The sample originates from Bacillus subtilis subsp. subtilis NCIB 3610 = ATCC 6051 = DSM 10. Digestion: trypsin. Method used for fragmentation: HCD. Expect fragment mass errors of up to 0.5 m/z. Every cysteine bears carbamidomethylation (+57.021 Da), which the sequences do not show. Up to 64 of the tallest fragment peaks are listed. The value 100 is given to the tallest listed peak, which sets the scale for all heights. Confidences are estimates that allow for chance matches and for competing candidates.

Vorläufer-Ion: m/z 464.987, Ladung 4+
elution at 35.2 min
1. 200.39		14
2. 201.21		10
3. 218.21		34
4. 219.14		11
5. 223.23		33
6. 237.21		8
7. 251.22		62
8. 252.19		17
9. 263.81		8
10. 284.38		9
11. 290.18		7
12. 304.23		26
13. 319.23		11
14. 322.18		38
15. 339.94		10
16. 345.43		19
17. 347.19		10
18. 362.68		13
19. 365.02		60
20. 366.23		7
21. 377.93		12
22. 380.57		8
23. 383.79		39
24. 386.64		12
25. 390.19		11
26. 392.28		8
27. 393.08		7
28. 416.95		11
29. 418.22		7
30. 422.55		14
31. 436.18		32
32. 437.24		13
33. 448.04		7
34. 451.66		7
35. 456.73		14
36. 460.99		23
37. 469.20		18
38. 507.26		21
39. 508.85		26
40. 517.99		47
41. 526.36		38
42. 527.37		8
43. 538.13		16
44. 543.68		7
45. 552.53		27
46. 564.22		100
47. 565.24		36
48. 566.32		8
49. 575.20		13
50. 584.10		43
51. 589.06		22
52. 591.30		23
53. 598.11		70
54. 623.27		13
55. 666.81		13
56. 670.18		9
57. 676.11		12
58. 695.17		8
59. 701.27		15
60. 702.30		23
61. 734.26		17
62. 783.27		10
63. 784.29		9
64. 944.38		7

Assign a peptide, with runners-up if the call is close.
- HLAFGSGIHNCVGAAFAK [0.99]

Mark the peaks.
218.21  y_2
223.23  a_2
251.22  b_2
263.81  b_5++
304.23  b_3-H2O
322.18  b_3
347.19  y_3-H2O
365.02  y_3
392.28  b_8++
418.22  y_4-H2O
436.18  y_4
437.24  y_4 M+1
451.66  b_9-H2O++
469.20  b_4 or y_9++
507.26  y_5
508.85  b_10-H2O++
517.99  b_10++
526.36  b_5
527.37  b_5 M+1
538.13  y_10++
564.22  y_6
565.24  y_6 M+1
598.11  b_11++
623.27  y_12++
666.81  y_13++ or b_13-H2O++
670.18  b_7
676.11  b_13++
695.17  y_14++
783.27  b_8

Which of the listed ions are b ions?
b2, b3, b5, b7, b8, b10, b11 and b13.

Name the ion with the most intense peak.
The ion at m/z 564.22 is y_6, corresponding to the last 6 residues (GAAFAK), charge 1+.

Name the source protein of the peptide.
Pulcherriminic acid synthase (cypX, O34926), residues 343 to 360.

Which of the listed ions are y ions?
y2, y3, y4, y5, y6, y10, y12 and y14.